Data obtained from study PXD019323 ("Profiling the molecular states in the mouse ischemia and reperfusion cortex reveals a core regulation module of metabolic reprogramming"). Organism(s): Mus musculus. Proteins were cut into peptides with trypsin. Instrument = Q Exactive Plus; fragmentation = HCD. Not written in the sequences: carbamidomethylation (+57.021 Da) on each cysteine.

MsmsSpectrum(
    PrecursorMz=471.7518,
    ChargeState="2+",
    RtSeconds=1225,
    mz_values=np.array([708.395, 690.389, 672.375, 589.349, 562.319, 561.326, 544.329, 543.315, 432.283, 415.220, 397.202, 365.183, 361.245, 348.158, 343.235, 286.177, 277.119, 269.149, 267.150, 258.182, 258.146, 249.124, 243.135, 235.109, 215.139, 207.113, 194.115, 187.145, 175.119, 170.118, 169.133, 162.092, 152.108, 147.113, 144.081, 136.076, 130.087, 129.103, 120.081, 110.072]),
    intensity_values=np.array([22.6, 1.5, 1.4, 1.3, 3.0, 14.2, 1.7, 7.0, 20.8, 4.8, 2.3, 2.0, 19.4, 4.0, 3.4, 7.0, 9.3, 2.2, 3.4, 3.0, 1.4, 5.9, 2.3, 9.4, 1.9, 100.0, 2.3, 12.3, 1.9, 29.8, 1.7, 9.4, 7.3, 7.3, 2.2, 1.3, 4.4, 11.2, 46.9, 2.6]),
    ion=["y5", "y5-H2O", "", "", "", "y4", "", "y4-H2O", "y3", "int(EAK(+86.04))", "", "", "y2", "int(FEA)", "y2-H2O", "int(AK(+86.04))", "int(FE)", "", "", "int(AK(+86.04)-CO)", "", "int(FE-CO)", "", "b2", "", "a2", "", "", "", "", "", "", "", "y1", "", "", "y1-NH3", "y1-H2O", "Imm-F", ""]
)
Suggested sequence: SFFEAK(+86.04)K
Assignment confidence: 0.90
Modified residues: hydroxyisobutyrylation on K6; Calculated monoisotopic mass: 941.4858 Da; Matched intensity: 76%; Bonds covered: 5 of 6; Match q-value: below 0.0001